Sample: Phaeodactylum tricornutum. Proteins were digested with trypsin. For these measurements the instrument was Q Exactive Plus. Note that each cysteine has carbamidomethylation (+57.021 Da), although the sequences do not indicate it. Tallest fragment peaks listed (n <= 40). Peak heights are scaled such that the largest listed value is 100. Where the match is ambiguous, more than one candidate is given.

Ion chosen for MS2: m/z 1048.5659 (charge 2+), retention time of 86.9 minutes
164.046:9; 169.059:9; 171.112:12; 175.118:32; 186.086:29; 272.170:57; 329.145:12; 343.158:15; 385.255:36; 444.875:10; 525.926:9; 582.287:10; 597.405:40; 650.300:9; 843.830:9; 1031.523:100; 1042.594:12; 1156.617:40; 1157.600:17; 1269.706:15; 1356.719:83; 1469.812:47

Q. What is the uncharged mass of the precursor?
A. 2095.117 Da, i.e. (m/z − 1.00728) × 2.

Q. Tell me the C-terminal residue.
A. R (arginine).

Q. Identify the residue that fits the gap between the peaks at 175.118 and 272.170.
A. The gap equals 97.052 and corresponds to proline (P), which has a residue mass of 97.053.

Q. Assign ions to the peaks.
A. 175.118 y1, 272.170 y2, 385.255 y3, 597.405 y5, 1156.617 y10, 1269.706 y11, 1356.719 y12, 1469.812 y13, 186.086 b2, 169.059 b2-NH3, 329.145 int(VND), 343.158 int(NDL)

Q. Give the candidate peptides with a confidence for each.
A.
1. GQVNDLLSLDDTIDLVIPR	99%

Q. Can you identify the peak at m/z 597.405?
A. m/z: 597.405 | Ion: y5 | Description: the last 5 residues (LVIPR), charge 1+

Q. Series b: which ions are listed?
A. b2.

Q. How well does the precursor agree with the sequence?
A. Referenced to the computed m/z of 1048.5653, the error is +0.5 ppm.

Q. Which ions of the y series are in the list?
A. y1, y2, y3, y5, y10, y11, y12 and y13.